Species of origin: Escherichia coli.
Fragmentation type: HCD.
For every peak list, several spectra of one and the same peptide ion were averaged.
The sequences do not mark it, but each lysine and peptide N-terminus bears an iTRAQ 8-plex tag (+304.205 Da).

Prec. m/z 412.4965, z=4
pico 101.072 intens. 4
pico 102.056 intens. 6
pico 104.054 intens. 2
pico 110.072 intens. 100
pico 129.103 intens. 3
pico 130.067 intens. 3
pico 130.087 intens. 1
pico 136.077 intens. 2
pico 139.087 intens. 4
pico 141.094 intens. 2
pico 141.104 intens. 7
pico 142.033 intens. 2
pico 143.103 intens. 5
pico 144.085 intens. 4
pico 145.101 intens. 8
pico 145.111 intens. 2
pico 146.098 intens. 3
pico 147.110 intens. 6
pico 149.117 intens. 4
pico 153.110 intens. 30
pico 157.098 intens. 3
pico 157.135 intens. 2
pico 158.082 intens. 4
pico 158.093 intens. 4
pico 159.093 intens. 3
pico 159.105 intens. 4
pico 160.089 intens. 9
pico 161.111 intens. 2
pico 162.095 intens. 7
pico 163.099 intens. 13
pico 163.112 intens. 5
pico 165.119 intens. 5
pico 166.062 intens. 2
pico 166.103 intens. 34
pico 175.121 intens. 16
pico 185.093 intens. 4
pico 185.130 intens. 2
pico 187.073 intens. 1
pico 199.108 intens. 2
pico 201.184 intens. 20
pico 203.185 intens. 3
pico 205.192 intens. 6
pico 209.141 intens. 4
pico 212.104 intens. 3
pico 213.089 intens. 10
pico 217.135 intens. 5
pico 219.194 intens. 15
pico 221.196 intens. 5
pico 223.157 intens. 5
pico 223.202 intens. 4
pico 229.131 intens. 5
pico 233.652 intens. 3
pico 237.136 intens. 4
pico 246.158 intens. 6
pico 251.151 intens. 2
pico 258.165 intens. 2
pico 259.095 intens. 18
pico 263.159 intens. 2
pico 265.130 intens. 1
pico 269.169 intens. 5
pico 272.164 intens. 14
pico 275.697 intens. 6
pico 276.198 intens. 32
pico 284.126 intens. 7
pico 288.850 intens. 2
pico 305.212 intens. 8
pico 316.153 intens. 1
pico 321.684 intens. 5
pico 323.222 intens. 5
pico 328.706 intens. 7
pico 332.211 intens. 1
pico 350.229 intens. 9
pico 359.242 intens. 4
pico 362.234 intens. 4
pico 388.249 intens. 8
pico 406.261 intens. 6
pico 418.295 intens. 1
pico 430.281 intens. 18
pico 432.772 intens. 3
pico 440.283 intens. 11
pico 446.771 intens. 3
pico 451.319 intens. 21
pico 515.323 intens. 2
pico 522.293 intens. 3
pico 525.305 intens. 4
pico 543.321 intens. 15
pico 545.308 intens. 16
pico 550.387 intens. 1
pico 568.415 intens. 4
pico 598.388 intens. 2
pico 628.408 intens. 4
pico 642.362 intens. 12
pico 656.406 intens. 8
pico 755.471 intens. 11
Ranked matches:
1. THIVHLPDAIAR - 99%
Protein's organism: Escherichia coli
Order not shown by the fragments: none
Peak identities: {"imm. H": 110.072, "y1-NH3": 158.093, "y1": 175.121, "y2-NH3": 229.131, "y2": 246.158, "b2-H2O++": 263.159, "b2++": 272.164, "internal PDA": 284.126, "cleaved tag": 305.212, "y6++": 321.684, "b3++": 328.706, "y3": 359.242, "b1": 406.261, "y4": 430.281, "b5++": 446.771, "a2": 515.323, "b2-H2O": 525.305, "b2": 543.321, "y5": 545.308, "a3": 628.408, "y6": 642.362, "b3": 656.406, "b4": 755.471}